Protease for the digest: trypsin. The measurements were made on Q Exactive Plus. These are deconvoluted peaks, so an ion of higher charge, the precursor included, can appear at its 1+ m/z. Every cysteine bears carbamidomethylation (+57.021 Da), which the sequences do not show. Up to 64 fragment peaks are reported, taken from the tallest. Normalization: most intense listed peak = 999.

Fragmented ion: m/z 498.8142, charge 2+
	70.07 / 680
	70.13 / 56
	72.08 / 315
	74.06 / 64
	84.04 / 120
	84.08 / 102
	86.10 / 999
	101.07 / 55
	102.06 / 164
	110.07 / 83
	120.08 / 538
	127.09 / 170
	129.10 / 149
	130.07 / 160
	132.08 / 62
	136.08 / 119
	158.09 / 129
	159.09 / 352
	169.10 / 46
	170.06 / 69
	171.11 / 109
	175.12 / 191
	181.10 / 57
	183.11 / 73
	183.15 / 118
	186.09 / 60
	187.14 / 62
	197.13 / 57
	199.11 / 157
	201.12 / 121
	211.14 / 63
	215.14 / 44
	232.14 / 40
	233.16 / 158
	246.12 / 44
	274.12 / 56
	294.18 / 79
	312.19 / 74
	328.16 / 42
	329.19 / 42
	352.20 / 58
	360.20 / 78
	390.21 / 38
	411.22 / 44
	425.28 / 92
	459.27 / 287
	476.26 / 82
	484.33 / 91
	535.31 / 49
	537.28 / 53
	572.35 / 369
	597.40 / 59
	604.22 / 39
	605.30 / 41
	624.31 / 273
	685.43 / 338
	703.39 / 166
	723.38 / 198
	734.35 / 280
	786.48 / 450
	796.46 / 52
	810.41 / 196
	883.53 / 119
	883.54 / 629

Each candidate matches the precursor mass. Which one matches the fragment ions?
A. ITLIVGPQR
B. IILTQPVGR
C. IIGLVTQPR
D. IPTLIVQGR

D, peptide IPTLIVQGR. b and y ions matched: 4 for A, 4 for B, 3 for C and 11 for D.

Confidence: 0.99
Interpreted peaks: 175.12 = y1; 232.14 = y2; 360.20 = y3; 459.27 = y4; 572.35 = y5; 685.43 = y6; 786.48 = y7; 883.54 = y8; 211.14 = b2; 312.19 = b3; 425.28 = b4; 158.09 = y1-17; 294.18 = b3-18; 183.15 = a2; 171.11 = internal-PT-28; 181.10 = internal-PT-18; 186.09 = internal-QG; 187.14 = internal-TL-28; 197.13 = internal-TL-18; 199.11 = internal-PT; 215.14 = internal-TL; 70.07 = immonium P; 72.08 = immonium V; 74.06 = immonium T; 84.04 = immonium Q-17; 86.10 = immonium L/I; 101.07 = immonium Q